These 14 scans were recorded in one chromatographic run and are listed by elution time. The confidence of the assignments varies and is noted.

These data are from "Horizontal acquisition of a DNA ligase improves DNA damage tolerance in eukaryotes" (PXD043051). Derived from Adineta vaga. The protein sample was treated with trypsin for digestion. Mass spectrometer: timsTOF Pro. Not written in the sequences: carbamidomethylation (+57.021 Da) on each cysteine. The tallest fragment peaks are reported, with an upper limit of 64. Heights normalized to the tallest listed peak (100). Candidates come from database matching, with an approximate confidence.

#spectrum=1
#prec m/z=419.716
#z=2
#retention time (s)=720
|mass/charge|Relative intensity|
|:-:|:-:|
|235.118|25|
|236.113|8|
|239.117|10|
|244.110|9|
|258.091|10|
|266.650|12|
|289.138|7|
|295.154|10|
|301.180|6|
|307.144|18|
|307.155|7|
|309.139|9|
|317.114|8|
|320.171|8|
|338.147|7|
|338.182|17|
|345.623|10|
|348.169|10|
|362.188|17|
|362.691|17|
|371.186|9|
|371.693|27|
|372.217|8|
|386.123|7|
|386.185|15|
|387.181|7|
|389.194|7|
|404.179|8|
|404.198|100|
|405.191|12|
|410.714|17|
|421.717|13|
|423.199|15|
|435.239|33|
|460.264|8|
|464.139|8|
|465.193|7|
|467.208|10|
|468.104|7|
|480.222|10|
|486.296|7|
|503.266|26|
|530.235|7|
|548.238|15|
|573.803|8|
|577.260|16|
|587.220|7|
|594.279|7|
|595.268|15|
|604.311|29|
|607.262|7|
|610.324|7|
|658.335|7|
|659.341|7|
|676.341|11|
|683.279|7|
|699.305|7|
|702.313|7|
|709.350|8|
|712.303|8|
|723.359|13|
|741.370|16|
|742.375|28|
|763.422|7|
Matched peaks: -
ID: no confident match

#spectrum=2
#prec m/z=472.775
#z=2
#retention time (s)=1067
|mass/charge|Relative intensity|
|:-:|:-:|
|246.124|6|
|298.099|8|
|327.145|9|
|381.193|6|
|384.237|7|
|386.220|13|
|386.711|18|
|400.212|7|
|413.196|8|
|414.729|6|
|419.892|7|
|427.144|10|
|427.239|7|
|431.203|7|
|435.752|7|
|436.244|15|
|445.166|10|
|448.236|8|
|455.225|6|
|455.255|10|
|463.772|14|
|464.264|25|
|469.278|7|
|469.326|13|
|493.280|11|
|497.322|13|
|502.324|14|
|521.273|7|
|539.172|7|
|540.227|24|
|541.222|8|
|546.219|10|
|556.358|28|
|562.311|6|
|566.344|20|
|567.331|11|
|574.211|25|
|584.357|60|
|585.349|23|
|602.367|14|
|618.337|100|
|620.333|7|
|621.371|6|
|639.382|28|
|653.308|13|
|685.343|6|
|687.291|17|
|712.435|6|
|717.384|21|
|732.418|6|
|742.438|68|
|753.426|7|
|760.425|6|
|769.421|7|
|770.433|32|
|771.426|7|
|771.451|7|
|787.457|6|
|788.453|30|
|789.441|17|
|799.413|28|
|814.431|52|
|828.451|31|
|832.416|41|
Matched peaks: 448.236 y3+ +SWR, 618.337 y5+ +GL, 384.237 b4+, 497.322 b5+ +L, 584.357 b6+ +S, 770.433 b7+ +W, 431.203 y3-NH3+, 828.451 y7-NH3+, 414.729 y7-NH3++, 566.344 b6-H2O+, 567.331 b6-NH3+, 469.326 a5+, 556.358 a6+, 742.438 a7+, 463.772 p-H2O++, 464.264 p-NH3++
ID: VARGLSWR
Est. probability: 0.70

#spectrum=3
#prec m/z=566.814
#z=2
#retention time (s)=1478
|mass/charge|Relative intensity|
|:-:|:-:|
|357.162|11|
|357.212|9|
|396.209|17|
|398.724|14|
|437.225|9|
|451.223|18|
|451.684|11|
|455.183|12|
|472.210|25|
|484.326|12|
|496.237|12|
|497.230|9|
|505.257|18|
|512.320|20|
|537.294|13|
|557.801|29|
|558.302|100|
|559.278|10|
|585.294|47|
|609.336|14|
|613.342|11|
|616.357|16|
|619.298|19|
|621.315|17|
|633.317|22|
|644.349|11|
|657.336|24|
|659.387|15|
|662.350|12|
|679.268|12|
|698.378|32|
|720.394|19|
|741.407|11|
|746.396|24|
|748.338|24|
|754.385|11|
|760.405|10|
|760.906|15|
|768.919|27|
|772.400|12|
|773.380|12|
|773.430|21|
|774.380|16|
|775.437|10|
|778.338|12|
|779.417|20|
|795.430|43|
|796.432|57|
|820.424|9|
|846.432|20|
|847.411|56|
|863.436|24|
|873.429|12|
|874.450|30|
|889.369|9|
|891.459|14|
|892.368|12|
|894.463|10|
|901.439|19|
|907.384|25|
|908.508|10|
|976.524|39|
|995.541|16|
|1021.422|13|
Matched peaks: 621.315 y5+, 863.436 y7+ +LE, 976.524 y8+ +L, 512.320 b4+, 659.387 b5+ +F, 773.430 b6+ +N, 484.326 a4+, 558.302 p-NH3++
ID: RLLEFNQGR
Est. probability: 0.75

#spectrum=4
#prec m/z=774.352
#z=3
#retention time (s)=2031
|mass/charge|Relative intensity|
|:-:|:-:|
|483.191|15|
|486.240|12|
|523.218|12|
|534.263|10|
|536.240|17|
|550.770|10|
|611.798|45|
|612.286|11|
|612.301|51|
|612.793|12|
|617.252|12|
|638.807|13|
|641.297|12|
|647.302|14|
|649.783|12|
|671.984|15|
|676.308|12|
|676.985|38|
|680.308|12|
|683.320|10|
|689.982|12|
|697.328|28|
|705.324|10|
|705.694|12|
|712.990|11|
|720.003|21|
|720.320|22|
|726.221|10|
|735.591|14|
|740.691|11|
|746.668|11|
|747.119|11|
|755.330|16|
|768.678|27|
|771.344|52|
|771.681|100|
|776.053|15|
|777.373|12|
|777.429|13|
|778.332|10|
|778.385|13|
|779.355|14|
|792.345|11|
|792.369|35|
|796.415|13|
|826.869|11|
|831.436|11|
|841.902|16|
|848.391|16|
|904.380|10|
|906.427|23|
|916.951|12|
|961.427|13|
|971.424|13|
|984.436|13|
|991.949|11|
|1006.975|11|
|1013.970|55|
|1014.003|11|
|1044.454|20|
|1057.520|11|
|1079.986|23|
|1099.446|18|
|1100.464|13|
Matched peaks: 523.218 y4+, 771.344 y6+ +FT, 611.798 y11++, 792.369 y14++ +SHH, 841.902 y15++ +V, 647.302 y17+++ +EQ, 1013.970 y18++ +S, 1044.454 b18++, 971.424 b17-NH3++, 768.678 p-NH3+++, 612.301 y11++ 13C
ID: YMSEQVSHHPPVSAFTCESK
Est. probability: 0.70

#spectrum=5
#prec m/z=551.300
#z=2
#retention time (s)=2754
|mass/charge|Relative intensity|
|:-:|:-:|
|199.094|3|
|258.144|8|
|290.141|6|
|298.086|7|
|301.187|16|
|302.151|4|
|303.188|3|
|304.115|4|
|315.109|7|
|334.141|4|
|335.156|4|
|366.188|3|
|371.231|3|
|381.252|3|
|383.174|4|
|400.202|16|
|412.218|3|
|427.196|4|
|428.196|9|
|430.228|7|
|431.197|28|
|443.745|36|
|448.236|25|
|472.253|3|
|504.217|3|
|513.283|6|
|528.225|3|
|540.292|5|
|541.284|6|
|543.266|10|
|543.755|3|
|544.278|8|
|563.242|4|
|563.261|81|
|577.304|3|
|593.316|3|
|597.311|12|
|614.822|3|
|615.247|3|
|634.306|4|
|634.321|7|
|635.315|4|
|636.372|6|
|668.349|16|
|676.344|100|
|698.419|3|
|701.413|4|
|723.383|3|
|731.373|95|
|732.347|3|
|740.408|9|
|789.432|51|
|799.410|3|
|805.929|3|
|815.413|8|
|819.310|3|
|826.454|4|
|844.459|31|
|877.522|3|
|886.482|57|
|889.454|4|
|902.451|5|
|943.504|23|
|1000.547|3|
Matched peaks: 301.187 y3+ +PGK, 430.228 y4+ +E, 577.304 y5+ +F, 634.321 y6+ +G, 731.373 y7+ +P, 366.188 y7++, 844.459 y8+ +L, 1000.547 y10+ +GV, 258.144 b3+ +TGV, 371.231 b4+ +L, 412.218 y4-H2O+, 826.454 y8-H2O+, 302.151 internal PGF, 334.141 internal GFE
ID: TGVLPGFEPGK
Est. probability: 0.95
Molecular formula: C51H80N12O15; Matched intensity: 23%
Probably mixed in: CGPLIDLCR [z=2] - 428.196 b4+, 448.236 y3+, 541.284 b5+, 563.261 y4+, 676.344 y5+, 789.432 y6+, 886.482 y7+, 943.504 y8+

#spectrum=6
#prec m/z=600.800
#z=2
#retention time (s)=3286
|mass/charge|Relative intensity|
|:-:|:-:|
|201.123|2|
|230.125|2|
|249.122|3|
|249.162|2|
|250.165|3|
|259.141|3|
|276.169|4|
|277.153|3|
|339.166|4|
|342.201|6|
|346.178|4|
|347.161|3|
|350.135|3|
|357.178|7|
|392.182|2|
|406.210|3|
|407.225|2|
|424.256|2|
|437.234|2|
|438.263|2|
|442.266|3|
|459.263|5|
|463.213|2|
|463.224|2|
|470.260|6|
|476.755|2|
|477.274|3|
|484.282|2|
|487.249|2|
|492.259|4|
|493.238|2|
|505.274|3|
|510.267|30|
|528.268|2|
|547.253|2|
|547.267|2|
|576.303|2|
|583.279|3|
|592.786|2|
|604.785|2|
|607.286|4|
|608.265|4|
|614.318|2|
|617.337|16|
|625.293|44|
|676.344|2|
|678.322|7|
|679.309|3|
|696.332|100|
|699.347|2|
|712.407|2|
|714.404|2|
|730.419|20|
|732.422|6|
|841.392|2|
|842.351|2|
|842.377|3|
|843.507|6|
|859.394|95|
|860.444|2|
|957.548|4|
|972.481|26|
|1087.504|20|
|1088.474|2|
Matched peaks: -
ID: no peptide assigned

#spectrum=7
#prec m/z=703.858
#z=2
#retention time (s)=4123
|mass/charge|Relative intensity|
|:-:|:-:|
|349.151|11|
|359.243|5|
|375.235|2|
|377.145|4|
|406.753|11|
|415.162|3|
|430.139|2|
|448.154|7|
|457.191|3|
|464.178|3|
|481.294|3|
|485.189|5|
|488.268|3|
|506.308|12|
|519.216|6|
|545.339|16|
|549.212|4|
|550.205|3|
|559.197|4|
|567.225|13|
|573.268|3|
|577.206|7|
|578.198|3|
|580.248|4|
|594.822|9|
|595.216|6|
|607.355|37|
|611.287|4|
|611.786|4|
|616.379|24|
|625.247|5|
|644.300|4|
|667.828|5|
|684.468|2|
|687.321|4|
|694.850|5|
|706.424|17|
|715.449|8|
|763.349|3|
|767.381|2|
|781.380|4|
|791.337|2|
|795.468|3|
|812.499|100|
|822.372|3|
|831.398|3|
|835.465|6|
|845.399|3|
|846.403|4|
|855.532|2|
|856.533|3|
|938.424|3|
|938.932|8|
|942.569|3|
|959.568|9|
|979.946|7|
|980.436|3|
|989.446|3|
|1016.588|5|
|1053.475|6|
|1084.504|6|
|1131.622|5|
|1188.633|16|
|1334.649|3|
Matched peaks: -
ID: no reliable match

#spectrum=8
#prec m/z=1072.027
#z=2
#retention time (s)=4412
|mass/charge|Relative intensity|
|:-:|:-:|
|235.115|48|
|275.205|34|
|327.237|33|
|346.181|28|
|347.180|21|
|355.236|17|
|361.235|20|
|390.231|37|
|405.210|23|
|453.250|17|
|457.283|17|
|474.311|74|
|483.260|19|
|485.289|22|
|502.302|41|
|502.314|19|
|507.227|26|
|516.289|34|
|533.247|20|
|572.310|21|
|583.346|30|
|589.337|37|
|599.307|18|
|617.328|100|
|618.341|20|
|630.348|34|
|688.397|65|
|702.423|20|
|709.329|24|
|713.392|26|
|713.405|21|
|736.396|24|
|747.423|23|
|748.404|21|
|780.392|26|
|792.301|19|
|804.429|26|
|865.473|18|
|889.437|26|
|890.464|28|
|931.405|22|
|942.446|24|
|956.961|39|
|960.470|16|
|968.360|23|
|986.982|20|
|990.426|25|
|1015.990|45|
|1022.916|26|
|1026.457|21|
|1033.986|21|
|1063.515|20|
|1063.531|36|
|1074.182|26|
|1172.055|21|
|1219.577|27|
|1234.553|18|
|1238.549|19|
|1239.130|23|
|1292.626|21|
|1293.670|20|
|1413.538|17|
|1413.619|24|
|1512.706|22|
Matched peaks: -
ID: no peptide assigned

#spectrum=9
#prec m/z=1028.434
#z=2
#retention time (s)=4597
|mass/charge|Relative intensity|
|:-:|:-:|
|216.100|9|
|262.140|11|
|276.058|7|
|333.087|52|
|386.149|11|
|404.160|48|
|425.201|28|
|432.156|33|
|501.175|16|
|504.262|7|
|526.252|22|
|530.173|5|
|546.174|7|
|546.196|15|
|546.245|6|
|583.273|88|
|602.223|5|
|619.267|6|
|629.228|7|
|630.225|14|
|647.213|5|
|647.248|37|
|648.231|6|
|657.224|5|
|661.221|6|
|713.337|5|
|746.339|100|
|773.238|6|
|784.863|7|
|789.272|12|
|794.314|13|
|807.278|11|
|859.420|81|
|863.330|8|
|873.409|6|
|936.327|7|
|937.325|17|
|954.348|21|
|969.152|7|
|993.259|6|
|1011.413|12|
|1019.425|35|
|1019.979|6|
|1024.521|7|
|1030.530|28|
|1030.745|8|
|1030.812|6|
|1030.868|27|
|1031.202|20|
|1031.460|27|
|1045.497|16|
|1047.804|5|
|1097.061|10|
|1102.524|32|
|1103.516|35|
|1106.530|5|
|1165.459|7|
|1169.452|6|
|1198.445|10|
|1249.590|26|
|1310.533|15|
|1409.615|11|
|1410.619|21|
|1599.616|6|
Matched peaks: -
ID: not identified

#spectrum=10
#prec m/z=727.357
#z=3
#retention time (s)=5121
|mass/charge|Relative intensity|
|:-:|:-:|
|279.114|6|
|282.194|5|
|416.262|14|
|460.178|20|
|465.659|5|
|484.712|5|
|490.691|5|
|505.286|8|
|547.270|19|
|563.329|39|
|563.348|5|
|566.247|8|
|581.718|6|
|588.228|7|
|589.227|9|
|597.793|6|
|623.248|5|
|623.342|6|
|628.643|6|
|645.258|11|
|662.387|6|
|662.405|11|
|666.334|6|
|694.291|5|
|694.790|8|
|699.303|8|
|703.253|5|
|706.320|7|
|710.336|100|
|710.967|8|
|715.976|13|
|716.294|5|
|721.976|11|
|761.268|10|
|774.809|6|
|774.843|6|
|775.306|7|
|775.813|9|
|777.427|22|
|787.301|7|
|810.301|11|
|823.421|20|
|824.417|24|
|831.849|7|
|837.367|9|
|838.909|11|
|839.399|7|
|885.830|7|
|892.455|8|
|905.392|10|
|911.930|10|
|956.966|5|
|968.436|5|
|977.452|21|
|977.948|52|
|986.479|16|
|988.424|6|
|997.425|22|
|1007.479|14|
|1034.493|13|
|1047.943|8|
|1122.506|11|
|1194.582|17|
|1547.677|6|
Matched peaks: -
ID: no reliable match

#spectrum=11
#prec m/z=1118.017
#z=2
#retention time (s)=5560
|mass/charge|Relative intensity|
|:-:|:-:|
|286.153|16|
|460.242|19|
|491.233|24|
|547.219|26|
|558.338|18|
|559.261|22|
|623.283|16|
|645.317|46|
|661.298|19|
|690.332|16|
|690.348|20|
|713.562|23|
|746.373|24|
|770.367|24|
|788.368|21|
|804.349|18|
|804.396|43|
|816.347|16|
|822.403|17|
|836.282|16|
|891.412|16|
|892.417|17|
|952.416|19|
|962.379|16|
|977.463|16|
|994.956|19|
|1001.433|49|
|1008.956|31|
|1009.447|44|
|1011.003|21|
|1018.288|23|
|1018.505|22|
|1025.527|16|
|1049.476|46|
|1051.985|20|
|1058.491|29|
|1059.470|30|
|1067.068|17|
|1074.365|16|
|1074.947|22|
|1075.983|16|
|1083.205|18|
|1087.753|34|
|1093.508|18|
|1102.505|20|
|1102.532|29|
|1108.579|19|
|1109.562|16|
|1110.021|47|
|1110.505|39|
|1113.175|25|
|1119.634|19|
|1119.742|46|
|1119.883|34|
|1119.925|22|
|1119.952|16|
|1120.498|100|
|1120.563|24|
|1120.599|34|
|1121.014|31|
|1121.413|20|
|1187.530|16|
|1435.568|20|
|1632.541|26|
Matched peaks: -
ID: unknown

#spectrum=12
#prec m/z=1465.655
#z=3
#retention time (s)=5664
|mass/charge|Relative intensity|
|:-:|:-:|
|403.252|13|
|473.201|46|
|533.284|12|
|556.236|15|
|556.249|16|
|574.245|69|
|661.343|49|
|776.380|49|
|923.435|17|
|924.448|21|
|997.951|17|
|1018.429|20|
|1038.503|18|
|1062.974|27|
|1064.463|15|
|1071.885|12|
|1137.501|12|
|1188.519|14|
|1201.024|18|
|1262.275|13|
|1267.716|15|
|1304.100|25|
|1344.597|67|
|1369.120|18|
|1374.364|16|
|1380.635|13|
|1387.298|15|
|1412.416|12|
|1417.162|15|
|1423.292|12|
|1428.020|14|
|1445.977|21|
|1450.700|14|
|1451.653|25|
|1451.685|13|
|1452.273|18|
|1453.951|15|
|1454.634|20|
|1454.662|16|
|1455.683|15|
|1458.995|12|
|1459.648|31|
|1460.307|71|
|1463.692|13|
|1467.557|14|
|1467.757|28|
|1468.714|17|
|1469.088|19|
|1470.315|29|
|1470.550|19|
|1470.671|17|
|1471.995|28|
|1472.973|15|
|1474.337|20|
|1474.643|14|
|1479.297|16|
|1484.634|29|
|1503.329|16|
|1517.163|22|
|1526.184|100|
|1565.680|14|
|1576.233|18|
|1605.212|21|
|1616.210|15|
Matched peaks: -
ID: unknown

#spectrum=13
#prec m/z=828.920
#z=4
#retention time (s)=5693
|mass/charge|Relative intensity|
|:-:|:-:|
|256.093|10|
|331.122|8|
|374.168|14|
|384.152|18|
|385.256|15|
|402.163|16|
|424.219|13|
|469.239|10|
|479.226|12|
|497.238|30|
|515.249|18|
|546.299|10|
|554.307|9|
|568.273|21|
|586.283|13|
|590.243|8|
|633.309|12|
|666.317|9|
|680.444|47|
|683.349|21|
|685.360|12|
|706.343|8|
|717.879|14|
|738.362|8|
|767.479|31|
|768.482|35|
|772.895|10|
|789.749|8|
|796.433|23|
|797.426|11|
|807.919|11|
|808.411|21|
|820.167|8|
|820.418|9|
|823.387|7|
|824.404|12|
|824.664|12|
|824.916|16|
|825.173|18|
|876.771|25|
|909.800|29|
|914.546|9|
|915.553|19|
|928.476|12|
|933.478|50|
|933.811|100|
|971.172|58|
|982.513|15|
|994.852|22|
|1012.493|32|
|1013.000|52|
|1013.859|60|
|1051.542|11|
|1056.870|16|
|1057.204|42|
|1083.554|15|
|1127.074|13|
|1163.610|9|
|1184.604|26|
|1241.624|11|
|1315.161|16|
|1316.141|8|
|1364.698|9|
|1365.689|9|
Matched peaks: -
ID: unknown

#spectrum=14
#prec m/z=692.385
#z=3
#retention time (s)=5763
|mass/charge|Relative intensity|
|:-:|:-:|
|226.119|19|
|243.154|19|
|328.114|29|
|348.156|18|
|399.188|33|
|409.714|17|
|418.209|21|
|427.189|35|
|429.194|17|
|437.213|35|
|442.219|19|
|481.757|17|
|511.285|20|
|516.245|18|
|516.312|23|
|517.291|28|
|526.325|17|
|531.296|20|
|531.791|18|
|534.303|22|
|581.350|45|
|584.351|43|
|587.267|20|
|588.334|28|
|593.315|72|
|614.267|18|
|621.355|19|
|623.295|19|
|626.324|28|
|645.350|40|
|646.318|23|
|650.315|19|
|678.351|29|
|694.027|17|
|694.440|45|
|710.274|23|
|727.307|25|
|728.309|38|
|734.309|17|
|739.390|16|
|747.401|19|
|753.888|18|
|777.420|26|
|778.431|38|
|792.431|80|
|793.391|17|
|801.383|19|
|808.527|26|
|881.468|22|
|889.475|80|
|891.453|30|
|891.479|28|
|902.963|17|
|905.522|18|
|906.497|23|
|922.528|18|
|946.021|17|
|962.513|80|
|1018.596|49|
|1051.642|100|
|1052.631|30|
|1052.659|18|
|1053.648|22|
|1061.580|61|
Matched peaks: -
ID: unassigned